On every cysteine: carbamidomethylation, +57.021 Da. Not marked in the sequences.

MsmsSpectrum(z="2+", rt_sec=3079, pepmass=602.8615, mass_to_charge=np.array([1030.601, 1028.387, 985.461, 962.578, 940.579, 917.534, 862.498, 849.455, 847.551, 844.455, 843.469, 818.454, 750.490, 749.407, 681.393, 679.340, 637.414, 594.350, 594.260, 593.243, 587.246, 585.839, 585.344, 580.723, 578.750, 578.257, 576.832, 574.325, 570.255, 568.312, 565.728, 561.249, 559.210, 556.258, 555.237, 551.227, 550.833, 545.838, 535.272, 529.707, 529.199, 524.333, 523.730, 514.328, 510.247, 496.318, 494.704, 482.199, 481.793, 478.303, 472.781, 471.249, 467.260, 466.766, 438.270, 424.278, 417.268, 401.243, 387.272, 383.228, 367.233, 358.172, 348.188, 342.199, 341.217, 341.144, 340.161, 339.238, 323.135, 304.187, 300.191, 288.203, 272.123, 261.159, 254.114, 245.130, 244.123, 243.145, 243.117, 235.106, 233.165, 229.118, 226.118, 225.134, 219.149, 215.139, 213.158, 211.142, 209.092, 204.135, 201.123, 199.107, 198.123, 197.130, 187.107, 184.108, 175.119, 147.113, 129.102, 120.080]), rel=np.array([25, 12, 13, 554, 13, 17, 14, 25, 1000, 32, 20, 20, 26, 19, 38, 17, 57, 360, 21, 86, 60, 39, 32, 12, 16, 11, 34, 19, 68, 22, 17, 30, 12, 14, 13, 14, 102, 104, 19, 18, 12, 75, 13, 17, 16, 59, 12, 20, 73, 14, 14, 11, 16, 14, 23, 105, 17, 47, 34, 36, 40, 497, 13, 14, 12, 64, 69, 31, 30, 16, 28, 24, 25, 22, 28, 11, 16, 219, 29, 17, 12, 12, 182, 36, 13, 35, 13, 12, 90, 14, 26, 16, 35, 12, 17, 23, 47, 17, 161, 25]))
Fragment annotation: 847.551 = y7, 962.578 = y8, 358.172 = b3, 594.350 = prec-NH3^2+, 243.145 = b2, 226.118 = b2-NH3, 424.278 = y7^2+, 545.838 = y9^2+, 524.333 = y4, 481.793 = y8^2+, 340.161 = b3-H2O, 341.144 = b3-NH3, 637.414 = y5, 175.119 = y1, 681.393 = b6, 225.134 = b2-H2O, 387.272 = y3, 750.490 = y6, 1030.601 = b9, 288.203 = y2, 568.312 = b5, 818.454 = b7, 472.781 = y8-H2O^2+, 213.158 = int VL, 211.142 = int PI
Sequence: NKDPILHVLR, probability 99%
Chemical formula: C54H93N17O14
Monoisotopic mass: 1203.7088 Da
Explained intensity: 65%
Backbone bonds with an ion: 9 of 9
Neutral mass: 1203.708 Da
Order not shown by the fragments: none

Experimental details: Sample details: run type: standard. MS2 fragmentation method: HCD. Source: synthetic peptides.